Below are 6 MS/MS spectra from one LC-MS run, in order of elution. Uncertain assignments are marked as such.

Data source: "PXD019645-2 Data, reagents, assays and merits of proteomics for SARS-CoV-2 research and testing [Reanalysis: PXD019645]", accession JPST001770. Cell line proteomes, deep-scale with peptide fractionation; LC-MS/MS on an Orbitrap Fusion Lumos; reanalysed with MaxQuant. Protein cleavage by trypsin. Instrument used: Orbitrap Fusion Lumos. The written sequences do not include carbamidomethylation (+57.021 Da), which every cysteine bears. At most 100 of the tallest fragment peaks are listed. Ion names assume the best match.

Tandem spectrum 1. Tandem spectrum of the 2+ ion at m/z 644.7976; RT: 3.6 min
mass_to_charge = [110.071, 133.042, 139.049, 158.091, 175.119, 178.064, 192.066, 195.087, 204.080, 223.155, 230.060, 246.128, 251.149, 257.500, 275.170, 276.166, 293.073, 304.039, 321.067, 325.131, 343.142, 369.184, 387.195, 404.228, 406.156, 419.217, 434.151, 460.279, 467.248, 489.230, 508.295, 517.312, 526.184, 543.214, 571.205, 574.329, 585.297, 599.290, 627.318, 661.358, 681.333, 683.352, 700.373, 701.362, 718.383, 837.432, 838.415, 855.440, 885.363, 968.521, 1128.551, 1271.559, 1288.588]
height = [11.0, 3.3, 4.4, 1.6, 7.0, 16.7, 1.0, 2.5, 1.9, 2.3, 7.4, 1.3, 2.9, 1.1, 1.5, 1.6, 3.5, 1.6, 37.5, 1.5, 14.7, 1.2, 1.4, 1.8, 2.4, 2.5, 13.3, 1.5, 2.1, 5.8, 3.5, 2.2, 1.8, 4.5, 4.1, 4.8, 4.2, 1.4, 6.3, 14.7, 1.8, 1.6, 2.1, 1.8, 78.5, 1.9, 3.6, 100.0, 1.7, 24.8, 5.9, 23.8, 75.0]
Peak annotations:
ion	m/z
y1 +R	175.119
y2 +T	276.166
y3 +Q	404.228
y4 +L	517.312
y5 +G	574.329
y6 +S	661.358
y7 +G	718.383
y8 +H	855.440
y9 +I	968.521
y10 +C	1128.551
b2 +CC	321.067
b3 +I	434.151
b4 +H	571.205
b8	885.363
y1-NH3	158.091
y3-NH3	387.195
y7-H2O	700.373
y7-NH3	701.362
y8-H2O	837.432
y8-NH3	838.415
y8-H2O^2+	419.217
a1	133.042
a2	293.073
a3	406.156
a4	543.214
precursor	1288.588
int HG	195.087
int IH-CO	223.155
int IH	251.149
H immonium	110.071
Assignment: CCIHGSGLQTR
ID confidence: firm
Other contenders: -
Formula: C50H85N19O17S2 | Backbone bonds with an ion: 10 of 10 | Observed mass: 1287.581 Da | Residues whose order the peaks leave open: none

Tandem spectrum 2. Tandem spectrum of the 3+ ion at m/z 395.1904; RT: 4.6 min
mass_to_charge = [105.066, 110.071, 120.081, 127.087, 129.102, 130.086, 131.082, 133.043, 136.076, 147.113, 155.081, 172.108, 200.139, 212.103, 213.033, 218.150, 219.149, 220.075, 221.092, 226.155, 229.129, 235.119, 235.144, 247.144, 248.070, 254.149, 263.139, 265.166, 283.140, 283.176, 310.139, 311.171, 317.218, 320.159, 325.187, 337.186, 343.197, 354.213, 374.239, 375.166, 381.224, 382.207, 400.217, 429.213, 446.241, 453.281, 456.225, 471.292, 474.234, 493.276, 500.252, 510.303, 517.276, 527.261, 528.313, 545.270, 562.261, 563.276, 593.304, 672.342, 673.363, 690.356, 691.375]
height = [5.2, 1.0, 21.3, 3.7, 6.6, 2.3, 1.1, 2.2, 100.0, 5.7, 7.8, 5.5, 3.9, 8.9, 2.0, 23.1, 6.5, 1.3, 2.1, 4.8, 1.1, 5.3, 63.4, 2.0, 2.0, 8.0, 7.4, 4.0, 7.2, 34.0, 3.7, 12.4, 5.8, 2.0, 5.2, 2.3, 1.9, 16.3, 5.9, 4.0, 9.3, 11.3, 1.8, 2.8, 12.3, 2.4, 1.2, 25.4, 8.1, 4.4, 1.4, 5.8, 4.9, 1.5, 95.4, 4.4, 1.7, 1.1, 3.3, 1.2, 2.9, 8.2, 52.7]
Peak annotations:
ion	m/z
y1 +K	147.113
y3 +PH	381.224
y5 +PD	593.304
y6 +P	690.356
b2 +FV	247.144
y1-H2O	129.102
y1-NH3	130.086
y6-H2O	672.342
a2	219.149
H immonium	110.071
F immonium	120.081
C(cam) immonium	133.043
Assignment: FVSCPPDPHK
ID confidence: good
Other contenders: -
Formula: C53H78N14O15S | Backbone bonds with an ion: 5 of 9 | Observed mass: 1182.549 Da | Residues whose order the peaks leave open: F1-V2, S3-C4, P6-D7, P8-H9

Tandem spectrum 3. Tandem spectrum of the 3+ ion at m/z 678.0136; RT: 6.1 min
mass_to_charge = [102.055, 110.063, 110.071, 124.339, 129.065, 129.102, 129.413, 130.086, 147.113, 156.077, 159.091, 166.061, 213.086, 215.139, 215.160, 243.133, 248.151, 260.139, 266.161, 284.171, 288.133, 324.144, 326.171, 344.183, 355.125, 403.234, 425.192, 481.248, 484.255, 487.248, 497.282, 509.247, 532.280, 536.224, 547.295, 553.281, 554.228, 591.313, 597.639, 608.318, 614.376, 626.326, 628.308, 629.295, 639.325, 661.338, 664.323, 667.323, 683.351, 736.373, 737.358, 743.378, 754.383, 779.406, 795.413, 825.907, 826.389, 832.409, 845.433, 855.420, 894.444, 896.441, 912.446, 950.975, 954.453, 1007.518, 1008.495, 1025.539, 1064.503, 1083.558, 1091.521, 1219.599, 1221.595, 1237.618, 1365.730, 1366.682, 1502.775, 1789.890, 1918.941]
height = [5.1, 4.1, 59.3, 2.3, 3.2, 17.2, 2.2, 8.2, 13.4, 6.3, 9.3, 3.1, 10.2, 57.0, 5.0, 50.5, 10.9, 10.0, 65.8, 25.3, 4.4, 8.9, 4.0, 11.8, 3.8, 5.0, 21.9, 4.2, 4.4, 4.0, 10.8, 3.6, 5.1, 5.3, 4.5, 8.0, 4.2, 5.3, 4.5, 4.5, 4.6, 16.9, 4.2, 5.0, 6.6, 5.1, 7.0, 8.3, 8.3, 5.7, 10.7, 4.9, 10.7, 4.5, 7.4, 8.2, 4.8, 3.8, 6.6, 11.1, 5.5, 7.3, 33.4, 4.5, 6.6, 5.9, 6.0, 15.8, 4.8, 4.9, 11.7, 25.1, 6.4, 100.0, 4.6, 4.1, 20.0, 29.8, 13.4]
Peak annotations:
ion	m/z
y1 +K	147.113
y2 +H	284.171
y4 +NV	497.282
y5 +E	626.326
y6 +Q	754.383
y7 +T	855.420
y8 +G	912.446
y9 +L	1025.539
y11 +PD	1237.618
y12 +K	1365.730
y12^2+	683.351
y13 +H	1502.775
y15 +TW	1789.890
y16 +E	1918.941
b2 +IE	243.133
b3 +T	344.183
b5 +WH	667.323
b6 +K	795.413
y1-H2O	129.102
y1-NH3	130.086
y2-H2O	266.161
y5-H2O	608.318
y6-H2O	736.373
y6-NH3	737.358
y8-H2O	894.444
y9-H2O	1007.518
y9-NH3	1008.495
y11-H2O	1219.599
y13-NH3^2+	743.378
y16-H2O^2+	950.975
b3-H2O	326.171
a2	215.139
a5	639.325
int PD	213.086
int TW-CO	260.139
int TW	288.133
int WH	324.144
int TWH	425.192
E immonium	102.055
H immonium	110.071
W immonium	159.091
Assignment: IETWHKPDLGTQENVHK
ID confidence: firm
Other contenders: -
Formula: C90H138N26O28 | Backbone bonds with an ion: 14 of 16 | Observed mass: 2031.019 Da | Residues whose order the peaks leave open: P7-D8, N14-V15

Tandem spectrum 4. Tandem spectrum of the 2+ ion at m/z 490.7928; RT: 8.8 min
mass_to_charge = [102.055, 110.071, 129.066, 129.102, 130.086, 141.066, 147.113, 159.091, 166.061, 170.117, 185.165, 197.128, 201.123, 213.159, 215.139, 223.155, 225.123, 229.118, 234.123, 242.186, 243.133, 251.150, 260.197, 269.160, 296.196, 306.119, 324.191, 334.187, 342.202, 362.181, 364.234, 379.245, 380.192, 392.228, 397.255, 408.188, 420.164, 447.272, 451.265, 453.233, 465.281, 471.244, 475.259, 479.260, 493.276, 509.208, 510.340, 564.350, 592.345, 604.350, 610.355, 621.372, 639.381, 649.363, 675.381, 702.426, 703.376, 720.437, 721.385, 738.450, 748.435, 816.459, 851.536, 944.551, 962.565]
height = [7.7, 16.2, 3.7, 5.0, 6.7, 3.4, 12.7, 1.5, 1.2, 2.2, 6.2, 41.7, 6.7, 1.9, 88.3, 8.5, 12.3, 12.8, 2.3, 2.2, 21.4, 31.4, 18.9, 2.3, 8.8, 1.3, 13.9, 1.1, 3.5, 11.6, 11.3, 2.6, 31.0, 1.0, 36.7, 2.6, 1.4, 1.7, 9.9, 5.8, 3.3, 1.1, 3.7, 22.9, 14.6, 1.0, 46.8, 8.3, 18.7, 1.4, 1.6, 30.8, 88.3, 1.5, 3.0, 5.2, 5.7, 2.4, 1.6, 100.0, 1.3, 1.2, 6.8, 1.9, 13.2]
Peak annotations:
ion	m/z
y1 +K	147.113
y2 +L	260.197
y3 +H	397.255
y4 +L	510.340
y5 +E	639.381
y6 +V	738.450
y7 +L	851.536
b2 +EL	243.133
b3 +V	342.202
b4 +E	471.244
b6 +LH	721.385
y1-H2O	129.102
y1-NH3	130.086
y2-H2O	242.186
y3-H2O	379.245
y5-H2O	621.372
y6-H2O	720.437
b2-H2O	225.123
b3-H2O	324.191
b4-H2O	453.233
b6-H2O	703.376
b7-H2O	816.459
a1	102.055
a2	215.139
int LV-CO	185.165
int VE-CO	201.123
int LV	213.159
int LH-CO	223.155
int VE	229.118
int LH	251.150
int ELH-H2O	362.181
int LHL	364.234
int ELH	380.192
int VELH	479.260
int ELHL	493.276
H immonium	110.071
Assignment: ELVELHLK
ID confidence: firm
Other contenders: -
Formula: C45H77N11O13 | Backbone bonds with an ion: 7 of 7 | Observed mass: 979.571 Da | Residues whose order the peaks leave open: none

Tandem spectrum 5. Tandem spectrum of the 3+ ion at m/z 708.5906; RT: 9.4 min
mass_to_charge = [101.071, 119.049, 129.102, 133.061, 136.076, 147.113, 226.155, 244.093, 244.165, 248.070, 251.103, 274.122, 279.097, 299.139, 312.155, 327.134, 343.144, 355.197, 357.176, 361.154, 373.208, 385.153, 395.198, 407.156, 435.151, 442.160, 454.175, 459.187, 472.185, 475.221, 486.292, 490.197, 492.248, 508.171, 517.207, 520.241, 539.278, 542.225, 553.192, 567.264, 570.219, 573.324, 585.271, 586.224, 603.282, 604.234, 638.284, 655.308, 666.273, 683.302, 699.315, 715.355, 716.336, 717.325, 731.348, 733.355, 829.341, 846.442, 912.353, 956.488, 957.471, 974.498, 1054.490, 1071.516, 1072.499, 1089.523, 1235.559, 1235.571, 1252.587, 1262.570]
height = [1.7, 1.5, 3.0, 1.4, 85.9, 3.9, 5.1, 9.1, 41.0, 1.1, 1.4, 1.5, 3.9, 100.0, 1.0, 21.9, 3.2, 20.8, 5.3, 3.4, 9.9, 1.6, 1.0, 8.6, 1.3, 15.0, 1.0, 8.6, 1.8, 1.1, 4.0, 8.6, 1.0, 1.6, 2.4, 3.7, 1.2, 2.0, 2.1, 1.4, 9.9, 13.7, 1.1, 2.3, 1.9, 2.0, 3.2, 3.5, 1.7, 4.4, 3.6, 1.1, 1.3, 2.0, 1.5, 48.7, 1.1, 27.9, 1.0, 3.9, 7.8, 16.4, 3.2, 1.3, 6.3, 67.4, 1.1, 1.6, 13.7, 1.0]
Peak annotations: none made
Assignment: no confident match
Observed mass: 2122.750 Da

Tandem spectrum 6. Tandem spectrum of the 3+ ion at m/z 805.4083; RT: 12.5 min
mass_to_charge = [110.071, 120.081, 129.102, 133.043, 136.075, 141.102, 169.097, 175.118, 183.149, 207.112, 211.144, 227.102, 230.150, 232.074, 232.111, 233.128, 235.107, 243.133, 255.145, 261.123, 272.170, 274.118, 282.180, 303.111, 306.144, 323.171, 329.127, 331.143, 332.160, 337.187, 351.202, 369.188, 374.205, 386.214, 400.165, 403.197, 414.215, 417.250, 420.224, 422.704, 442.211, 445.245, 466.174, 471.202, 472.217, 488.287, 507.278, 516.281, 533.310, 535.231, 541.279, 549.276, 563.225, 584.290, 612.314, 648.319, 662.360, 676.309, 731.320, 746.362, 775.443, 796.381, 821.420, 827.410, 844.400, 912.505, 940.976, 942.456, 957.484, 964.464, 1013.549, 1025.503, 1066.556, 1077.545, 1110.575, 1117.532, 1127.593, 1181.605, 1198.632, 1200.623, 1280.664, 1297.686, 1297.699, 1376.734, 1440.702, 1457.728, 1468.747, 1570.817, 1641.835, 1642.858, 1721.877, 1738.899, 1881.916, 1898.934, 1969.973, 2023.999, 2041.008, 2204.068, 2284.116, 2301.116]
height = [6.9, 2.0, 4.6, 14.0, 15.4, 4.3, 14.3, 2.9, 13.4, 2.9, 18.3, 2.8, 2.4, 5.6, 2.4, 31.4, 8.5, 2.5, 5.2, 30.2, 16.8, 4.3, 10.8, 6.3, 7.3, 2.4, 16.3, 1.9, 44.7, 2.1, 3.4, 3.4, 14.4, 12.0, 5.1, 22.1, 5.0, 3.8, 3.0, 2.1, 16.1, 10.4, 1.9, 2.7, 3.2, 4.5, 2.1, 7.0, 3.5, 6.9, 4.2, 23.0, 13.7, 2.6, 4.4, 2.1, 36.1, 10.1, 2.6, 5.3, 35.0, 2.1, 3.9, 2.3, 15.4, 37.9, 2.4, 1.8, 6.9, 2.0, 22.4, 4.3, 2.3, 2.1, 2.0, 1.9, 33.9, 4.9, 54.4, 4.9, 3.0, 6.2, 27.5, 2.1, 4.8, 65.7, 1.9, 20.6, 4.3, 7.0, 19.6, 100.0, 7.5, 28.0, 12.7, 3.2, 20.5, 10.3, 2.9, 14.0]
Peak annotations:
ion	m/z
y1 +R	175.118
y2 +P	272.170
y3 +N	386.214
y4 +Y	549.276
y5 +L	662.360
y6 +L	775.443
y7 +H	912.505
y8 +T	1013.549
y8^2+	507.278
y9 +N	1127.593
y10 +A	1198.632
y11 +V	1297.699
y12 +C	1457.728
y13 +I	1570.817
y14 +A	1641.835
y14^2+	821.420
y15 +P	1738.899
y16 +C	1898.934
y17 +A	1969.973
y18 +A	2041.008
y19 +Y	2204.068
y20 +P	2301.116
b2 +IP	211.144
b3 +Y	374.205
b4 +A	445.245
b5 +A	516.281
b6 +C	676.309
b8 +PA	844.400
b9 +I	957.484
y2-NH3	255.145
y3-NH3	369.188
y5-NH3^2+	323.171
y9-NH3	1110.575
y10-NH3	1181.605
y11-NH3	1280.664
y12-NH3	1440.702
y15-NH3	1721.877
y16-NH3	1881.916
a2	183.149
a4	417.250
a5	488.287
a6	648.319
int PA-CO	141.102
int PA	169.097
int YA-CO	207.112
int AC	232.074
int PY-CO	233.128
int YA	235.107
int PY	261.123
int PAI	282.180
int AAC	303.111
int YAA	306.144
int ACP	329.127
int CVA	331.143
int PYA	332.160
int AACP	400.165
int PYAA	403.197
int CPAI	442.211
int YAAC	466.174
int PAICV	541.279
int PYAAC	563.225
int PAICVA	612.314
H immonium	110.071
C(cam) immonium	133.043
Y immonium	136.075
Assignment: IPYAACPAICVANTHLLYNPR
ID confidence: firm
Other contenders: -
Formula: C108H168N30O29S2 | Backbone bonds with an ion: 20 of 20 | Observed mass: 2413.203 Da | Residues whose order the peaks leave open: none